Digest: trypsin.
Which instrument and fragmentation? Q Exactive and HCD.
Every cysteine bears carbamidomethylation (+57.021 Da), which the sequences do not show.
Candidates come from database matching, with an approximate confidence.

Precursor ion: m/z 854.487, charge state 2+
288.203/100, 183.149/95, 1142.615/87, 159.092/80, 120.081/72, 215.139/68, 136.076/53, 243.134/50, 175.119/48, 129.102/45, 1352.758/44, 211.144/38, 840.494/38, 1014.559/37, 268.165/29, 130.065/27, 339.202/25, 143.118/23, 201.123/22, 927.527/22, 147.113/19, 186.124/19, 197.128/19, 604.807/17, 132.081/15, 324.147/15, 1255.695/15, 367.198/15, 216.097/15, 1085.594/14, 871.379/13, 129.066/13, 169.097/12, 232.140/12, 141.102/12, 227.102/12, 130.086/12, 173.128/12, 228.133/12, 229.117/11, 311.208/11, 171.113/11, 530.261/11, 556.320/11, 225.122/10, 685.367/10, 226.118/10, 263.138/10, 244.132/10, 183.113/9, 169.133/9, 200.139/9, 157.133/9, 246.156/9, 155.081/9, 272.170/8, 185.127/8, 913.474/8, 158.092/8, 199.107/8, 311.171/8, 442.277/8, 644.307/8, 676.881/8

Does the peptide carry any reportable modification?
No, none.

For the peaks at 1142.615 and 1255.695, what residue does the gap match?
Taking the difference yields 113.080, in agreement with leucine or isoleucine (L/I), residue mass 113.084.

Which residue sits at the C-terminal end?
R = arginine.

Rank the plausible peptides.
- EILPIGASSPIQVDIR [0.99]

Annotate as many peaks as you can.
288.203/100 [y2], 183.149/95 [n/a], 1142.615/87 [y11], 159.092/80 [n/a], 120.081/72 [n/a], 215.139/68 [a2], 136.076/53 [n/a], 243.134/50 [b2], 175.119/48 [y1], 129.102/45 [n/a], 1352.758/44 [y13], 211.144/38 [n/a], 840.494/38 [y7], 1014.559/37 [y9], 268.165/29 [internal PIG], 130.065/27 [n/a], 339.202/25 [internal PIQ], 143.118/23 [n/a], 201.123/22 [n/a], 927.527/22 [y8], 147.113/19 [n/a], 186.124/19 [n/a], 197.128/19 [n/a], 604.807/17 [n/a], 132.081/15 [n/a], 324.147/15 [n/a], 1255.695/15 [y12], 367.198/15 [n/a], 216.097/15 [internal GAS], 1085.594/14 [y10], 871.379/13 [n/a], 129.066/13 [n/a], 169.097/12 [n/a], 232.140/12 [n/a], 141.102/12 [n/a], 227.102/12 [n/a], 130.086/12 [n/a], 173.128/12 [n/a], 228.133/12 [n/a], 229.117/11 [n/a], 311.208/11 [n/a], 171.113/11 [n/a], 530.261/11 [n/a], 556.320/11 [n/a], 225.122/10 [b2-H2O], 685.367/10 [n/a], 226.118/10 [n/a], 263.138/10 [n/a], 244.132/10 [n/a], 183.113/9 [n/a], 169.133/9 [n/a], 200.139/9 [n/a], 157.133/9 [n/a], 246.156/9 [n/a], 155.081/9 [n/a], 272.170/8 [n/a], 185.127/8 [n/a], 913.474/8 [n/a], 158.092/8 [y1-NH3], 199.107/8 [n/a], 311.171/8 [n/a], 442.277/8 [n/a], 644.307/8 [n/a], 676.881/8 [y13^2+]

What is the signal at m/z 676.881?
At m/z 676.881: y13^2+, corresponding to the last 13 residues (PIGASSPIQVDIR), charge 2+.

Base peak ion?
The signal at m/z 288.203 corresponds to y2, namely the last 2 residues (IR), charge 1+.